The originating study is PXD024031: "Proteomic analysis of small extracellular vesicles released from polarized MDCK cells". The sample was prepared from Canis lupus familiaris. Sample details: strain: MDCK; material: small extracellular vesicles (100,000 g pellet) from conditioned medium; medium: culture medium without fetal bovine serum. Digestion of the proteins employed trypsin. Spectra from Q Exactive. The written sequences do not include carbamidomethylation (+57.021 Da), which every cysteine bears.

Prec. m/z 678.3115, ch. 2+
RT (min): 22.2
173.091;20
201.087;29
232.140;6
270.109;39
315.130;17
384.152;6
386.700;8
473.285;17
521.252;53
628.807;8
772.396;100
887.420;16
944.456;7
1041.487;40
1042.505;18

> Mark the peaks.
y2 +GR (232.140), y4 +LQ (473.285), y7 +PSD (772.396), y7^2 (386.700), y8 +D (887.420), y10 +PG (1041.487), y10^2 (521.252), b2 +AE (201.087), b3 +N (315.130), a2 (173.091), int(PGD) (270.109), int(NPGD) (384.152)

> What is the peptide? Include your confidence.
AENPGDPSDLQGR
Certainty: 99%

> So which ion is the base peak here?
m/z 772.396 = y7; the last 7 residues (PSDLQGR), charge 1+.

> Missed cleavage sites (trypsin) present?
It has none.

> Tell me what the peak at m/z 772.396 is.
The ion at m/z 772.396 is y7, corresponding to the last 7 residues (PSDLQGR), charge 1+.